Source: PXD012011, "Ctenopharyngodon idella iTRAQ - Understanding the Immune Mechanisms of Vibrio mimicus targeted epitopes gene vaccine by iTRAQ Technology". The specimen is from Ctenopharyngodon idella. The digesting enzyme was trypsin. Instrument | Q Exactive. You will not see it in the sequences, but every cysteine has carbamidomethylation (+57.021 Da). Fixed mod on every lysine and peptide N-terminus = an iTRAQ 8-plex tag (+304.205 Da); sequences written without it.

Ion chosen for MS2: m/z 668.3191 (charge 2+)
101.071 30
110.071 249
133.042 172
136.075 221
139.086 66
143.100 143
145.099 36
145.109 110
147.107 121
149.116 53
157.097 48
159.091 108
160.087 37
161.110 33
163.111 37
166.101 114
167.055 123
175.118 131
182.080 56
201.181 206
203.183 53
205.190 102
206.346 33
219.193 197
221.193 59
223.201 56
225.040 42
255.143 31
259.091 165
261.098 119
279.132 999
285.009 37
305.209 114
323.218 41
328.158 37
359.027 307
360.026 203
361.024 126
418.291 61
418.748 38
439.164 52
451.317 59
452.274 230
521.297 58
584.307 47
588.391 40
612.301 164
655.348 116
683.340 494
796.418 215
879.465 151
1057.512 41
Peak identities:
mz,ion
182.080,y1+
279.132,y2+
439.164,y3+
452.274,b1+
612.301,b2+
683.340,b3+
796.418,b4+
1057.512,b6+
879.465,b5-H2O+
584.307,a2+
655.348,a3+
133.042,immonium C(cam)
136.075,immonium Y
305.209,intact tag
Interpretation: FCAITCPY (prob. 0.99)
Formula: C53[13C]7H90N13[15N]O16S2 | Intensity explained: 47% | Backbone bonds with an ion: 7 of 7 | Measured neutral mass: 1334.624 Da | Residues whose order the peaks leave open: none